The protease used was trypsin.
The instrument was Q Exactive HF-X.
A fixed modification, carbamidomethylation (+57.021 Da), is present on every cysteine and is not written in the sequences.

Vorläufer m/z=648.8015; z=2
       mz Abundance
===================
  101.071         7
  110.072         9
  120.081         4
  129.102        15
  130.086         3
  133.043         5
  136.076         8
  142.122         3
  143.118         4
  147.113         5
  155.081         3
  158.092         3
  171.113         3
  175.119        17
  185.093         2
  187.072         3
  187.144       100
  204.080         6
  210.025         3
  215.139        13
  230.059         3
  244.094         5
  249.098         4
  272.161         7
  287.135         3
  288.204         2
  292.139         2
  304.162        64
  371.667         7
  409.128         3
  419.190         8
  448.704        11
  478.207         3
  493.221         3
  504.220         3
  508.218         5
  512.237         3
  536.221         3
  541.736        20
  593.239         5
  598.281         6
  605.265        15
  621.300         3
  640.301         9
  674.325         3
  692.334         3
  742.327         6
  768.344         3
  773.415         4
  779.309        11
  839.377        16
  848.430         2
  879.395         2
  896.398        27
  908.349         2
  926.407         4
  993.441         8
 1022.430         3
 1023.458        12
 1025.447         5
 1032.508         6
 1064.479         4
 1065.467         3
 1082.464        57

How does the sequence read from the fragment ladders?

The precursor at m/z 648.8015 with charge 2+ has a neutral mass of 1295.588 Da.

y ions: C-terminus first, starting mass water plus a proton (19.018):
y1 175.119: +156.101 = R
y2 304.162: +129.043 = E
y3 419.190: +115.028 = D
y4 605.265: +186.075 = W
y5 742.327: +137.062 = H
y6 839.377: +97.050 = P
y7 896.398: +57.021 = G
y8 1025.447: +129.049 = E
y9 1082.464: +57.017 = G
End of the y ladder to MH+: 214.13 = possibly L/I + T

b ions read from the N-terminal end; the starting point is a proton (1.007):
b2 215.139: +214.132 = possibly L/I + T
b3 272.161: +57.022 = G
b ion 692.334: +420.173 = a gap, not read here
b ion 993.441: +301.107 = possibly D + W
Last b -> MH+ - H2O (whole peptide): 285.14 = possibly E + R, or V + W

What the steps support is [214.132 Da]GEGPHWDER; they leave the rest open.

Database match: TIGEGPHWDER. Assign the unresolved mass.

214.132 Da is TI, whose residues add up to 214.132.
Its calculated mass is 1295.589 Da, and the precursor gives 1295.588.

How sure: near certain
Explained peaks: a2+ at 187.144; y2+ at 304.162; y9+ at 1082.464; y7+ at 896.398; y9++ at 541.736; y1+ at 175.119; y6+ at 839.377; y4+ at 605.265; b2+ at 215.139; y7++ at 448.704; immonium H at 110.072; y3+ at 419.190; b9+ at 993.441; y5++ at 371.667; b3+ at 272.161; y10++ at 598.281; y5+ at 742.327; y8+ at 1025.447; int(GEG) at 244.094; int(IG-CO) at 143.118; b7+ at 692.334; y2-NH3+ at 287.135; y1-NH3+ at 158.092; int(GE) at 187.072; y8-H2O++ at 504.220; int(IG) at 171.113; int(GP) at 155.081; b7-H2O+ at 674.325; int(GPH) at 292.139